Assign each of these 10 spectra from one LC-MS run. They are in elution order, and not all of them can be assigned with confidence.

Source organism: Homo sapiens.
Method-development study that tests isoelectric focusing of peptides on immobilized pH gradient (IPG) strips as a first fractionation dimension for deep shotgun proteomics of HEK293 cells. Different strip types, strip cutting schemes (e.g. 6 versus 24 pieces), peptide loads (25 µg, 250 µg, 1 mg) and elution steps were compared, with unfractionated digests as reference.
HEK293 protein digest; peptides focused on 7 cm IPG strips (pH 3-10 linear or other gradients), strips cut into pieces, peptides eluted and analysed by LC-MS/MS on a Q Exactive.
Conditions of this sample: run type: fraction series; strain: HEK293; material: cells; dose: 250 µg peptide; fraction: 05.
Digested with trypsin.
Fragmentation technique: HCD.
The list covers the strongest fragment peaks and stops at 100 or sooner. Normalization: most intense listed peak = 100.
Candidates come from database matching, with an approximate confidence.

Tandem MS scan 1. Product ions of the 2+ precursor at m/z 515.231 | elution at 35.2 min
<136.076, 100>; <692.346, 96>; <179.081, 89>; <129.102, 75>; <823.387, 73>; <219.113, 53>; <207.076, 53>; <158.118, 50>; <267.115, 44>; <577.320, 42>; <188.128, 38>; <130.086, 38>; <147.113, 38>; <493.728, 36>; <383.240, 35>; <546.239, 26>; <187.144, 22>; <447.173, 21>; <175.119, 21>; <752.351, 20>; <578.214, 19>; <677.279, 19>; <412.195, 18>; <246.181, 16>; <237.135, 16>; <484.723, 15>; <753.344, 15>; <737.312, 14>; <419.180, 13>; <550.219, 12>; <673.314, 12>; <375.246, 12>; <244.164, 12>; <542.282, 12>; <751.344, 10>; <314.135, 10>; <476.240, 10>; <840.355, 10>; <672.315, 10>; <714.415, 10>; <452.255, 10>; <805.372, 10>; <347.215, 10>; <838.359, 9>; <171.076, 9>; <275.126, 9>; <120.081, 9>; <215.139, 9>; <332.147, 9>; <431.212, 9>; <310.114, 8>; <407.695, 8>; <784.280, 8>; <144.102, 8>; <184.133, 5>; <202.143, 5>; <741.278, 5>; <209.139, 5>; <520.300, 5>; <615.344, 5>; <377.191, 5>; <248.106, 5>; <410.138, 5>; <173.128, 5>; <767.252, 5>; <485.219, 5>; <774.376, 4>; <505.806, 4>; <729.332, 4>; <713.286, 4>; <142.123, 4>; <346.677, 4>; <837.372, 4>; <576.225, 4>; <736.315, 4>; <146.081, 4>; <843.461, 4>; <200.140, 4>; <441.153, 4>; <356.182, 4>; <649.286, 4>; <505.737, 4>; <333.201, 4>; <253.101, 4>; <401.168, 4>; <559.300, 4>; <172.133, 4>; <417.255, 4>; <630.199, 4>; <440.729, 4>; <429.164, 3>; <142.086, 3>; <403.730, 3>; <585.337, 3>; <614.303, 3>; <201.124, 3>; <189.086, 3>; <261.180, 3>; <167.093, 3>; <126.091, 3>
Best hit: [Carbamyl]-YMDGHHVK [almost certain]
Interpreted peaks: y1 +K at 147.113, y2 +V at 246.181, y3 +H at 383.240, y4 +H at 520.300, y5 +G at 577.320, y6 +D at 692.346, y6 2+ at 346.677, y7 +M at 823.387, y7 2+ at 412.195, b1 +[Carbamyl]-Y at 207.076, b6 at 784.280, y1-H2O at 129.102, y1-NH3 at 130.086, y7-H2O at 805.372, a1 at 179.081, internal HV-CO at 209.139, internal HV at 237.135, internal HH at 275.126, internal DGH at 310.114, internal GHH at 332.147, internal GHHV at 431.212, internal MDGH at 441.153, internal DGHH at 447.173, Y immonium at 136.076

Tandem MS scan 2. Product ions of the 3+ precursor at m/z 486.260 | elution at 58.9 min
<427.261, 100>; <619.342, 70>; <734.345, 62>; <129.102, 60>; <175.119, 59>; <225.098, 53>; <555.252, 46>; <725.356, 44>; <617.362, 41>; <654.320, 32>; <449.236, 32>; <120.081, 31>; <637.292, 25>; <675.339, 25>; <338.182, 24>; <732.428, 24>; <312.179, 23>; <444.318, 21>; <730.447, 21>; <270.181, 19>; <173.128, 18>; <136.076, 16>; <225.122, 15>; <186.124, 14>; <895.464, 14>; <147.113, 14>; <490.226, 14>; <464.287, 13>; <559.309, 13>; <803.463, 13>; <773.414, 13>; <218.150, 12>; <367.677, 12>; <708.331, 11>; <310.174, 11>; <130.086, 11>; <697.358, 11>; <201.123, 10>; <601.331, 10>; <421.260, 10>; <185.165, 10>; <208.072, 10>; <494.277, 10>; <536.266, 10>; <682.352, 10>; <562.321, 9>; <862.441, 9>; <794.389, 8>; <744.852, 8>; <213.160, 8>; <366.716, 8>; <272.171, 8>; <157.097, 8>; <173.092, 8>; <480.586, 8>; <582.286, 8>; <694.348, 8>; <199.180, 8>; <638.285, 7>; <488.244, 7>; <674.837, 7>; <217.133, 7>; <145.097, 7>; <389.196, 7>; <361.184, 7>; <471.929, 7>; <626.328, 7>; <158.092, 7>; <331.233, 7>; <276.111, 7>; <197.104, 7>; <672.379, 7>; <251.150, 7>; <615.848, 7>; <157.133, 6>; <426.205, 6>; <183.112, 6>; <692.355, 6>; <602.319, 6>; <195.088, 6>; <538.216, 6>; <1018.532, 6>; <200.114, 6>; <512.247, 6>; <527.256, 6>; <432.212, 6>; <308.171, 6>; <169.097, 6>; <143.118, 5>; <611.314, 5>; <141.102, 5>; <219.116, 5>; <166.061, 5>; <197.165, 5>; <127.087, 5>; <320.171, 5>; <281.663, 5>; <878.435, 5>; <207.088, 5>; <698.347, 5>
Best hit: [Carbamyl]-RPEEVALGLHHR [almost certain]
Interpreted peaks: y1 +R at 175.119, y2 +H at 312.179, y3 +H at 449.236, y3 2+ at 225.122, y4 +L at 562.321, y4 2+ at 281.663, y5 +G at 619.342, y5 2+ at 310.174, y6 +L at 732.428, y6 2+ at 366.716, y7 +A at 803.463, b1 +[Carbamyl]-R at 200.114, b3 +PE at 426.205, b4 +E at 555.252, b5 +V at 654.320, b6 +A at 725.356, b8 +LG at 895.464, y1-NH3 at 158.092, y3-NH3 at 432.212, y5-NH3 at 602.319, b5-NH3 at 637.292, b6-NH3 at 708.331, b8-NH3 at 878.435, a4 at 527.256, a5 at 626.328, a6 at 697.358, precursor-NH3 3+ at 480.586, internal GLH at 308.171

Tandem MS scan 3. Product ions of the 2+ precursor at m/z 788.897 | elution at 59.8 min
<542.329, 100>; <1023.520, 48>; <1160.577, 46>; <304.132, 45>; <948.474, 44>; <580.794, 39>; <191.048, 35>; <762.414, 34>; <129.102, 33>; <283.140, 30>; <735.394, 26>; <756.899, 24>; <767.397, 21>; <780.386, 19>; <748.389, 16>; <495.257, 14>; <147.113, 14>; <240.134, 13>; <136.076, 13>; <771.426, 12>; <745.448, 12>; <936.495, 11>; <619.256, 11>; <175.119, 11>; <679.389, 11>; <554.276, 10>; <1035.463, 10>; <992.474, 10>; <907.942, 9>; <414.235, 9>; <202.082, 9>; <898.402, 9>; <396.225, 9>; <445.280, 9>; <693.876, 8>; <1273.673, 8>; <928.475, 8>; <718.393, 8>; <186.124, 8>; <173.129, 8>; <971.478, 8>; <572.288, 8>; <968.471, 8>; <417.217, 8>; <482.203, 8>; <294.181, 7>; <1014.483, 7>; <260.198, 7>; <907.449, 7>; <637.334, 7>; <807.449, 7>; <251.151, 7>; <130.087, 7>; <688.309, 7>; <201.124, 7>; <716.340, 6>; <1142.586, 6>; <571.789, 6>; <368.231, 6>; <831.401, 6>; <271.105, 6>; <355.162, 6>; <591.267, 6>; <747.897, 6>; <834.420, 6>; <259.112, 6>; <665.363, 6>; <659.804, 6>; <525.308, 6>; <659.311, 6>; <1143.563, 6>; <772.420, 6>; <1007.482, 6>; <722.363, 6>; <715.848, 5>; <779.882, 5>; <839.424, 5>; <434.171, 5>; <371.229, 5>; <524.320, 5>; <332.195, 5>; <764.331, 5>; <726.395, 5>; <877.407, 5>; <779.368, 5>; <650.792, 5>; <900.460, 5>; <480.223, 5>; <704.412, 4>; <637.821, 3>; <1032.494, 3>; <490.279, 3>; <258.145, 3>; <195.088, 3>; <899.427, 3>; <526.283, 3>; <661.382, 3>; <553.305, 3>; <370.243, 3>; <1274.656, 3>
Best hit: [Carbamyl]-M[Oxidation]LLHSEQHPGQLK [almost certain]
Interpreted peaks: y1 +K at 147.113, y2 +L at 260.198, y4 +GQ at 445.280, y5 +P at 542.329, y6 +H at 679.389, y7 +Q at 807.449, y8 +E at 936.495, y9 +S at 1023.520, y10 +H at 1160.577, y10 2+ at 580.794, y11 +L at 1273.673, y11 2+ at 637.334, y12 2+ +L at 693.876, b1 +[Carbamyl]-M[Oxidation] at 191.048, b2 +L at 304.132, b3 +L at 417.217, b4 +H at 554.276, b7 +SEQ at 898.402, b8 +H at 1035.463, b11 2+ +PGQ at 659.311, b12 2+ +L at 715.848, y1-H2O at 129.102, y1-NH3 at 130.087, y3-H2O at 370.243, y3-NH3 at 371.229, y5-NH3 at 525.308, y10-H2O at 1142.586, y10-NH3 at 1143.563, y10-H2O 2+ at 571.789, y10-NH3 2+ at 572.288, b2-CH4SO at 240.134, b4-CH4SO at 490.279, b11-NH3 2+ at 650.792, a4 at 526.283, precursor-CH4SO 2+ at 756.899, precursor-H2O 2+ at 779.882, precursor-NH3 2+ at 780.386, internal LH at 251.151, internal PGQ at 283.140, internal PGQL at 396.225

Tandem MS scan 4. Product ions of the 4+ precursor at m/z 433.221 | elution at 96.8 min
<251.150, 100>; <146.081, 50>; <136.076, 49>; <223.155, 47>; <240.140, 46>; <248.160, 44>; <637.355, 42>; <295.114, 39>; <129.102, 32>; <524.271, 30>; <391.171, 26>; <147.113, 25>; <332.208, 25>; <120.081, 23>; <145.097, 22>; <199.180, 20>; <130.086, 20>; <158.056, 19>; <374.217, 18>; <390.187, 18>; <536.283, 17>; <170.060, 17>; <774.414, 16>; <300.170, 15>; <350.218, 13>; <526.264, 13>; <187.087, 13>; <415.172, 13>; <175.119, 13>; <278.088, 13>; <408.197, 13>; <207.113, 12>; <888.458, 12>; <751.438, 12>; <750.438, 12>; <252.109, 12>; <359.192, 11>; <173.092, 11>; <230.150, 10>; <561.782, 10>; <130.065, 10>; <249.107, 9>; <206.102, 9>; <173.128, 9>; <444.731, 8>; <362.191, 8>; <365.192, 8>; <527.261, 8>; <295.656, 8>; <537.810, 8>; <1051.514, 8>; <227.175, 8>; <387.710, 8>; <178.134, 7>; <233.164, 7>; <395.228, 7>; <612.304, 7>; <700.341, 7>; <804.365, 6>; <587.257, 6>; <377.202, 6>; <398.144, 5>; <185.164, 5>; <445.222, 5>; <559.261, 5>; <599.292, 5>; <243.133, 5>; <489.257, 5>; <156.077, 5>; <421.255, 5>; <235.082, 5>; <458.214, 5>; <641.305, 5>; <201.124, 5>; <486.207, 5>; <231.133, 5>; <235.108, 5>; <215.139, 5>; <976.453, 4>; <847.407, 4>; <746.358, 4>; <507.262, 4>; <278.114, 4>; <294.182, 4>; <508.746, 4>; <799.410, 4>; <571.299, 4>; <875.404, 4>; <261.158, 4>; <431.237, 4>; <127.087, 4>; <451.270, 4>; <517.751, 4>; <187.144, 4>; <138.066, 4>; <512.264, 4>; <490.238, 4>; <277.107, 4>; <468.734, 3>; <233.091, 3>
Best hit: [Acetyl]-DHLVTAYNHLFETK [highly likely]
Interpreted peaks: y1 +K at 147.113, y2 +T at 248.160, y3 +E at 377.202, y4 +F at 524.271, y5 +L at 637.355, y6 +H at 774.414, y6 2+ at 387.710, y7 +N at 888.458, y7 2+ at 444.731, y8 +Y at 1051.514, y8 2+ at 526.264, y9 2+ +A at 561.782, y10 2+ +T at 612.304, y1-H2O at 129.102, y1-NH3 at 130.086, y2-H2O at 230.150, y2-NH3 at 231.133, y3-H2O at 359.192, y8-NH3 2+ at 517.751, internal HLV at 350.218, internal NHL at 365.192, internal YNH at 415.172, internal AYNH at 486.207, internal NHLF at 512.264, internal HLFE at 527.261, F immonium at 120.081, Y immonium at 136.076

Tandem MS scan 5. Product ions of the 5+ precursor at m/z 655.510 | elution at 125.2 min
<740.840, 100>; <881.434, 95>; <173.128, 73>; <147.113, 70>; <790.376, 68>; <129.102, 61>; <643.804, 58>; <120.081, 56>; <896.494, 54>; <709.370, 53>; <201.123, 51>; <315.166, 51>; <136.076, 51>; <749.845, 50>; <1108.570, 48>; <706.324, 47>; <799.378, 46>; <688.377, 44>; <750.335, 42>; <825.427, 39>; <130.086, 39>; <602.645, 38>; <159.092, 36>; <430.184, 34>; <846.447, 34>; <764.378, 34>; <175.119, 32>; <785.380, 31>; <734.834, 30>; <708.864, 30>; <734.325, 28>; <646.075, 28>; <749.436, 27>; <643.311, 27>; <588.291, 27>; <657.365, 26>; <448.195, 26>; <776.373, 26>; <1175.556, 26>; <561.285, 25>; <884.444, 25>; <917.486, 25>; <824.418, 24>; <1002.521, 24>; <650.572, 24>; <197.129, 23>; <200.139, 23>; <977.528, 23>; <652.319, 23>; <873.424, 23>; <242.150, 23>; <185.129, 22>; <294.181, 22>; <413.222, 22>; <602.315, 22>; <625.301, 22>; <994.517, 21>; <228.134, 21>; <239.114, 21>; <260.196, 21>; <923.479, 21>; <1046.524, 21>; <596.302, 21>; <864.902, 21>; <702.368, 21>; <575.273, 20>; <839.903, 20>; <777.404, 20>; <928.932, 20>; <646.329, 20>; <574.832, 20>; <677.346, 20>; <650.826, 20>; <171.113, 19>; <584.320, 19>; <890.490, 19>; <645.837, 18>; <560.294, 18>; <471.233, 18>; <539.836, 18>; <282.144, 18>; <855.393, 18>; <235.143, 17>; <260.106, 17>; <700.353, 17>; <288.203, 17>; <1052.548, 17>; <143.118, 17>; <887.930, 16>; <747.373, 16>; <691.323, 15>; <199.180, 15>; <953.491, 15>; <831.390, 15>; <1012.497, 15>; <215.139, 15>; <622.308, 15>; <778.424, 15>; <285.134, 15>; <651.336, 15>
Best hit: VYAHIYHQHFDSVMQLQEEAHLNTSFK via the M+1 peak [more likely than not] / VYAHIYHQHFDSVMQ[Deamidated]LQEEAHLNTSFK [less likely] / VYAHIYHQHFDSVMQLQ[Deamidated]EEAHLNTSFK [less likely]
Interpreted peaks (top candidate): y1 +K at 147.113, y2 +F at 294.181, y5 +NTS at 596.302, y7 +HL at 846.447, y8 +A at 917.486, y9 +E at 1046.524, y10 +E at 1175.556, y10 2+ at 588.291, y11 2+ +Q at 652.319, y12 2+ +L at 708.864, y15 2+ +VMQ at 887.930, b4 at 471.233, b5 +I at 584.320, b6 +Y at 747.373, b7 +H at 884.444, b8 +Q at 1012.497, b9 2+ +H at 575.273, b11 2+ +FD at 706.324, b12 2+ +S at 749.845, b13 2+ +V at 799.378, b14 2+ +M at 864.902, b15 2+ +Q at 928.932, b21 3+ at 855.393, y1-H2O at 129.102, y1-NH3 at 130.086, y11-H2O 2+ at 643.311, y11-NH3 2+ at 643.804, y12-NH3 2+ at 700.353, y13-NH3 2+ at 764.378, b12-H2O 2+ at 740.840, b13-H2O 2+ at 790.376, a2 at 235.143, F immonium at 120.081, Y immonium at 136.076, y12 2+ 13C at 709.370

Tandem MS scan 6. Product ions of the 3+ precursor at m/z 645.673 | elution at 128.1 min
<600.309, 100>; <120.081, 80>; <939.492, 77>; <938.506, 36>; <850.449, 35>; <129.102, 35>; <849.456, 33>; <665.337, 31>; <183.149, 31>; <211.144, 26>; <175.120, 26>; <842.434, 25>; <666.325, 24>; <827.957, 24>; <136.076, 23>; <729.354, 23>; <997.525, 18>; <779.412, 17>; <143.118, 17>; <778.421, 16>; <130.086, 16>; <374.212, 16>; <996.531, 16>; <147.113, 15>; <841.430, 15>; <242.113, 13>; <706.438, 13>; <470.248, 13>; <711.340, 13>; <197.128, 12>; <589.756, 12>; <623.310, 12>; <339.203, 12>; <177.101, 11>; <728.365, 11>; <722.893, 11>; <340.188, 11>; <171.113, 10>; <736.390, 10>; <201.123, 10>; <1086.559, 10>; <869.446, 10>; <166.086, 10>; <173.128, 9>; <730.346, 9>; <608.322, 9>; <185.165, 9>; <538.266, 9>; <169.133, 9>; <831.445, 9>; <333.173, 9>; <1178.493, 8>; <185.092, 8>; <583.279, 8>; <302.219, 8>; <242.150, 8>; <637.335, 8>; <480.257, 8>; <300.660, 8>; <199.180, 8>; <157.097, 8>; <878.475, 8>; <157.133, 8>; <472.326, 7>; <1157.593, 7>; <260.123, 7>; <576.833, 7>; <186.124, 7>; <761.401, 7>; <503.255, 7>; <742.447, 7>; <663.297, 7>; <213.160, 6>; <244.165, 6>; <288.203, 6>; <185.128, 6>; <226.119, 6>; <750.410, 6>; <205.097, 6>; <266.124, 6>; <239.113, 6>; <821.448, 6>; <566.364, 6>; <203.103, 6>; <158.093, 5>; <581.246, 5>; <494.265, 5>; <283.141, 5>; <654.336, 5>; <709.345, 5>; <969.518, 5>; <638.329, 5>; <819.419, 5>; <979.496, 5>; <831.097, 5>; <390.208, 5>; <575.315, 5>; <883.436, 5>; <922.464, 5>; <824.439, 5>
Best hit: HQTLQGLAFPLQ[Deamidated]PEAQR [almost certain]
Interpreted peaks: y1 +R at 175.120, y3 +AQ at 374.212, y4 +E at 503.255, y5 +P at 600.309, y5 2+ at 300.660, y6 +Q[Deamidated] at 729.354, y7 +L at 842.434, y8 +P at 939.492, y8 2+ at 470.248, y9 +F at 1086.559, y10 +A at 1157.593, b2 +HQ at 266.124, b4 +TL at 480.257, b5 +Q at 608.322, b6 +G at 665.337, b6 2+ at 333.173, b7 +L at 778.421, b8 +A at 849.456, b9 +F at 996.531, y1-NH3 at 158.093, y5-NH3 at 583.279, y6-H2O at 711.340, y7-H2O at 824.439, y8-NH3 at 922.464, b7-NH3 at 761.401, b8-H2O at 831.445, b9-NH3 at 979.496, internal GL-CO at 143.118, internal LA-CO at 157.133, internal GL at 171.113, internal PL-CO at 183.149, internal LA at 185.128, internal PL at 211.144, internal LQ at 242.150, internal PLQ[Deamidated] at 340.188, F immonium at 120.081

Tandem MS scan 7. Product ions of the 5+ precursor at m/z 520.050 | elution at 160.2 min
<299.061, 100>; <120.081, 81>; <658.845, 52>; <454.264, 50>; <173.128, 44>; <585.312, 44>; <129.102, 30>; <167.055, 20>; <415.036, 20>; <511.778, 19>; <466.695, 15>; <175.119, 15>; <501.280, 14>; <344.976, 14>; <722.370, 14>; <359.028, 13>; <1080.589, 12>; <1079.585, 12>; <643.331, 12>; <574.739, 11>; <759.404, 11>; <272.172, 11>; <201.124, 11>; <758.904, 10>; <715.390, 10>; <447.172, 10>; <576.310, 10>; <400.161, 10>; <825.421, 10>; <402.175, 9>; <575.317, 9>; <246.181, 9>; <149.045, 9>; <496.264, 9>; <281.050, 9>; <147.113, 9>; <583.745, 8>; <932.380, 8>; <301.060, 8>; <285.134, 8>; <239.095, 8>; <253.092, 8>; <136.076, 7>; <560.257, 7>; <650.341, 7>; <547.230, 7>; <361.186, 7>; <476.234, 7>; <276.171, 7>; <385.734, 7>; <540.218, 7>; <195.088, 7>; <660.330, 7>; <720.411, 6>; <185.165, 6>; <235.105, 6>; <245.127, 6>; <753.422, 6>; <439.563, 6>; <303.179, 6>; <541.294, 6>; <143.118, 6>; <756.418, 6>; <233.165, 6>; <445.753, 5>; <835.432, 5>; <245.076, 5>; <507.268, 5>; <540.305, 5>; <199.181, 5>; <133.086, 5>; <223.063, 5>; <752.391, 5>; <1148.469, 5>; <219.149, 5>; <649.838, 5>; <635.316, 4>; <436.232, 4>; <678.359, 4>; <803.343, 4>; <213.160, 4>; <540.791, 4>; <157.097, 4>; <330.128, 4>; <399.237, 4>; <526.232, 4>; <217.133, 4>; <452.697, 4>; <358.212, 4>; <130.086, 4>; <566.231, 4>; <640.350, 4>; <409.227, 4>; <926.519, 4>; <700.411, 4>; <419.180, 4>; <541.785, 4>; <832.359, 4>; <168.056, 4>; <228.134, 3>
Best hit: GHDHLQDEFSIFFDHLRPAASR via the M+1 peak [highly likely]
Interpreted peaks: y1 +R at 175.119, y5 at 501.280, y7 2+ +LR at 385.734, y8 2+ +H at 454.264, y8 3+ at 303.179, y9 2+ +D at 511.778, y10 2+ +F at 585.312, y11 2+ +F at 658.845, y11 3+ at 439.563, y12 2+ +I at 715.390, y13 2+ +S at 758.904, b2 +GH at 195.088, b4 +DH at 447.172, b5 +L at 560.257, b7 +QD at 803.343, b7 2+ at 402.175, b8 +E at 932.380, b8 2+ at 466.695, b10 2+ +FS at 583.745, y2-NH3 at 245.127, y6-NH3 at 640.350, y8-NH3 2+ at 445.753, y10-H2O 2+ at 576.310, y11-H2O 2+ at 649.838, b10-H2O at 1148.469, b10-H2O 2+ at 574.739, a4 at 419.180, internal SI-CO at 173.128, internal SI at 201.124, internal DE at 245.076, internal HD at 253.092, internal FDH at 400.161, internal FFDH at 547.230, F immonium at 120.081, y11-H2O 2+ 13C at 650.341, y13 2+ 13C at 759.404

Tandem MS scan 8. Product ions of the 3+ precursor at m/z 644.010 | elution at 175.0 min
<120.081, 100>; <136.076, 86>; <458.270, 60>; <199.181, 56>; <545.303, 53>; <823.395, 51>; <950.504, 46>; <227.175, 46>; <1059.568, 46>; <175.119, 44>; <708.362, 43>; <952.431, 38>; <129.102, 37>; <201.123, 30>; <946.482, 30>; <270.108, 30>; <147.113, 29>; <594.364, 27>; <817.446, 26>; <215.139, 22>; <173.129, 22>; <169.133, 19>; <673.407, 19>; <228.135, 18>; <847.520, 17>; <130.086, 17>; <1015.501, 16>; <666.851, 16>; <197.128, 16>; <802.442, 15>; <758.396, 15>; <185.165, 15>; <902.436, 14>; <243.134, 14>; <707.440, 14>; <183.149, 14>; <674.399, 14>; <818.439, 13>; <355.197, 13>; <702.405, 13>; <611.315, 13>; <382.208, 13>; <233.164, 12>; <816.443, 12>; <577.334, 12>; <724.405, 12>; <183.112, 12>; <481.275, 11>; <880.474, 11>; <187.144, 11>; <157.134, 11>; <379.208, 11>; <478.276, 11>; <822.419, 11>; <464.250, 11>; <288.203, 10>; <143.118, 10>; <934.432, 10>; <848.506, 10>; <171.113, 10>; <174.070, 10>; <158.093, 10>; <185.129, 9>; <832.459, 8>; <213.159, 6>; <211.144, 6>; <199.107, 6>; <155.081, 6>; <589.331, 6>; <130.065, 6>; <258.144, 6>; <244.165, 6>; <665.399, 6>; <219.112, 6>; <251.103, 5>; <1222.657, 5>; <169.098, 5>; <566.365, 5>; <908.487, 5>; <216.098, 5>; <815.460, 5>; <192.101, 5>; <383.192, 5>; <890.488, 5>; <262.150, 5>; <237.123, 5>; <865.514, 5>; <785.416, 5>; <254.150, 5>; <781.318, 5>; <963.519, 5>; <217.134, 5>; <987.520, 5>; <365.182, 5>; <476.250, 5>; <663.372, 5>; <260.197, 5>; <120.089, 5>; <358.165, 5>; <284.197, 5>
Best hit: LPNGLVIASLEN[Deamidated]YSPVSR [almost certain]
Interpreted peaks: y1 +R at 175.119, y2 +S at 262.150, y4 +PV at 458.270, y5 +S at 545.303, y6 +Y at 708.362, y7 +N[Deamidated] at 823.395, y8 +E at 952.431, b2 +LP at 211.144, b4 +NG at 382.208, b6 +LV at 594.364, b7 +I at 707.440, b9 +AS at 865.514, b12 +LEN[Deamidated] at 1222.657, y1-NH3 at 158.093, y8-H2O at 934.432, b4-NH3 at 365.182, b6-NH3 at 577.334, a2 at 183.149, a6 at 566.365, internal VIA at 284.197, internal PNGLV at 481.275, Y immonium at 136.076

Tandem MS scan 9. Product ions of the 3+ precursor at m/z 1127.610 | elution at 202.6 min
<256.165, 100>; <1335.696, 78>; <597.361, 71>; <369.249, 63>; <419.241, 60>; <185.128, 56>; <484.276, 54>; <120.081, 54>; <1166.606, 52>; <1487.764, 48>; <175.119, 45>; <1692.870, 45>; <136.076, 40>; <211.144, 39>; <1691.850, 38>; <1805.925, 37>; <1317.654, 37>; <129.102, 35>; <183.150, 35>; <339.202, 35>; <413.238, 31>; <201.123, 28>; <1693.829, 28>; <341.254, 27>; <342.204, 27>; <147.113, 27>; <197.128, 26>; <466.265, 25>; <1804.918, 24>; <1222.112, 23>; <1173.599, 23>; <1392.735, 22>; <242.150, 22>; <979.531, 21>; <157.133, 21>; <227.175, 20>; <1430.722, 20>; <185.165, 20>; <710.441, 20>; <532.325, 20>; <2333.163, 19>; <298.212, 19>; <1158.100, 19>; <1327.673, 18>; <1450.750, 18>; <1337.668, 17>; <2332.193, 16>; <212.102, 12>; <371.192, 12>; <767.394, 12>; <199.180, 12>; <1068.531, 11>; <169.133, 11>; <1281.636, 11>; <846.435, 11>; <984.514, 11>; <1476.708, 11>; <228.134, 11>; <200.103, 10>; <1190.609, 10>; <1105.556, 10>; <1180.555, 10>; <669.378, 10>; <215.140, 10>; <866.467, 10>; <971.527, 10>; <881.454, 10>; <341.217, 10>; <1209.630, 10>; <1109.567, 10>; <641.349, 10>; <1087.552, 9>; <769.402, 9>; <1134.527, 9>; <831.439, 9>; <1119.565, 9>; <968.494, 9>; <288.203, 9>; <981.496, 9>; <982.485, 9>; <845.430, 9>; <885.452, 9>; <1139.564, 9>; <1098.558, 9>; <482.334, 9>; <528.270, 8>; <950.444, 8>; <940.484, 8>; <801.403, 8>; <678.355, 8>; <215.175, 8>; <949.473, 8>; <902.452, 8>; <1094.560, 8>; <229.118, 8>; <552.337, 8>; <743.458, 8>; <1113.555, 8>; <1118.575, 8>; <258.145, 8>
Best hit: IAALLDLPIQPTTEVLGFGLGSSTSTQHLPFR via the M+1 peak [highly likely]
Interpreted peaks: y1 +R at 175.119, y3 +PF at 419.241, y4 +L at 532.325, y5 +H at 669.378, y10 at 1173.599, y12 +GS at 1317.654, y14 +GL at 1487.764, y16 +GF at 1691.850, y16 2+ at 846.435, y17 +L at 1804.918, y22 at 2332.193, y22 2+ at 1166.606, y25 2+ +PIQ at 1335.696, b2 +IA at 185.128, b3 +A at 256.165, b4 +L at 369.249, b5 +L at 482.334, b6 +D at 597.361, b7 +L at 710.441, y7-NH3 at 881.454, y8-NH3 at 968.494, y21-NH3 2+ at 1109.567, y23-NH3 2+ at 1222.112, a2 at 157.133, a4 at 341.254, internal LP-CO at 183.150, internal LL-CO at 199.180, internal LD-CO at 201.123, internal LP at 211.144, internal LL at 227.175, internal GLG at 228.134, internal LD at 229.118, internal IQ at 242.150, internal LGS at 258.145, internal ALL at 298.212, internal PIQ at 339.202, internal LLD at 342.204, internal ALLD at 413.238, internal PTTEV at 528.270, internal PTTEVL at 641.349, F immonium at 120.081, y17 13C at 1805.925

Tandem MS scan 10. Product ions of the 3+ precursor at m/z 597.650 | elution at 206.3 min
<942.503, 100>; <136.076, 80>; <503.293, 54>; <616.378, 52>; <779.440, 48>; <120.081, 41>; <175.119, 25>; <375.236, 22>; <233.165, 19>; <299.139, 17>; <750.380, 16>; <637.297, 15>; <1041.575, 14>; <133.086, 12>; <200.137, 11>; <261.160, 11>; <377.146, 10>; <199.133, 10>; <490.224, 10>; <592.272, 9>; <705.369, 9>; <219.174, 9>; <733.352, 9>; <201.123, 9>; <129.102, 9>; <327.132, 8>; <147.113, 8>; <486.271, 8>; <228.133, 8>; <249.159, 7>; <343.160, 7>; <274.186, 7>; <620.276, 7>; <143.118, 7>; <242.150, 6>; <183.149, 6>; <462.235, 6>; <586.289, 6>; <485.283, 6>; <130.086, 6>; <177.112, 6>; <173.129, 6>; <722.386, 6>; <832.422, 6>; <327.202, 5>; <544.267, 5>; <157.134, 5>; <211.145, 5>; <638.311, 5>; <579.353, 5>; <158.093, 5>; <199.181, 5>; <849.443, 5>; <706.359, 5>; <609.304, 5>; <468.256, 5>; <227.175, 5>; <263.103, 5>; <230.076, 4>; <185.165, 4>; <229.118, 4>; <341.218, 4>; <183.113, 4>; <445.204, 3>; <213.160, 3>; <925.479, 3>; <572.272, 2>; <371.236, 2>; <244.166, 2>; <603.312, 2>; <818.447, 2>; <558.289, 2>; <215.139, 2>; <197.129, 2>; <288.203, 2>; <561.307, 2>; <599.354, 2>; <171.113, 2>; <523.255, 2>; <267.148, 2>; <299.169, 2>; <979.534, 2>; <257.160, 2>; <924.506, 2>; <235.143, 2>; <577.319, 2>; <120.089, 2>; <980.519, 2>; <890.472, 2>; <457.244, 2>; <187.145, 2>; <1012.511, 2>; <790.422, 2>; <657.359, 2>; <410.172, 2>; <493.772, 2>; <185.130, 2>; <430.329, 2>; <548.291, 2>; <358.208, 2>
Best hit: LFFDNLVYYIQTVR [almost certain]
Interpreted peaks: y1 +R at 175.119, y2 +V at 274.186, y3 +T at 375.236, y4 +Q at 503.293, y5 +I at 616.378, y6 +Y at 779.440, y7 +Y at 942.503, y8 +V at 1041.575, b2 +LF at 261.160, b4 +FD at 523.255, b5 +N at 637.297, b6 +L at 750.380, b7 +V at 849.443, b8 +Y at 1012.511, y1-NH3 at 158.093, y2-NH3 at 257.160, y3-NH3 at 358.208, y4-H2O at 485.283, y4-NH3 at 486.271, y5-NH3 at 599.354, y7-NH3 at 925.479, b5-NH3 at 620.276, b6-NH3 at 733.352, b7-NH3 at 832.422, a2 at 233.165, a5 at 609.304, a6 at 722.386, internal TV-CO at 173.129, internal TV-H2O at 183.113, internal LV-CO at 185.165, internal NL-CO at 200.137, internal TV at 201.123, internal LV at 213.160, internal NL at 228.133, internal DN at 230.076, internal IQ at 242.150, internal FD at 263.103, internal YY-CO at 299.139, internal YY at 327.132, internal NLV at 327.202, internal DNL at 343.160, internal FDN at 377.146, internal FFD at 410.172, F immonium at 120.081, Y immonium at 136.076